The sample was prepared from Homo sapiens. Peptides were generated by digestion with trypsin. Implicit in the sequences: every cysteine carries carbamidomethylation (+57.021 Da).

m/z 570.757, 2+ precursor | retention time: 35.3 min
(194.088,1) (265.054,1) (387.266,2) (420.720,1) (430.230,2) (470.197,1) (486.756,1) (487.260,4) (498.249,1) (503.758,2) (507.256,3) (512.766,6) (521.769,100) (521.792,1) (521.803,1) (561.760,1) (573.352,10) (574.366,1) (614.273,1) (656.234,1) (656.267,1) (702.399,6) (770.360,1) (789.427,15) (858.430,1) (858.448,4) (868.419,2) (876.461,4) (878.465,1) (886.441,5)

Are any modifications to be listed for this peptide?
Affirmative: phosphorylation on S1.

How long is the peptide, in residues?
Number of residues: 9.

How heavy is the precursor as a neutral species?
1139.499 Da, obtained as 2 × (m/z − 1.00728).

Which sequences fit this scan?
S[Phospho]PSSEWLVR
Match confidence: confident, 99%

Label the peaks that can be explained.
487.260: y8^2+, 521.769: parent-98^2+, 573.352: y4, 656.267: b6-98, 702.399: y5, 789.427: y6, 858.448: y7-18, 868.419: b8-98, 876.461: y7

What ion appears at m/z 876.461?
The peak at m/z 876.461 is assigned to y7, which represents the last 7 residues (SSEWLVR), charge 1+.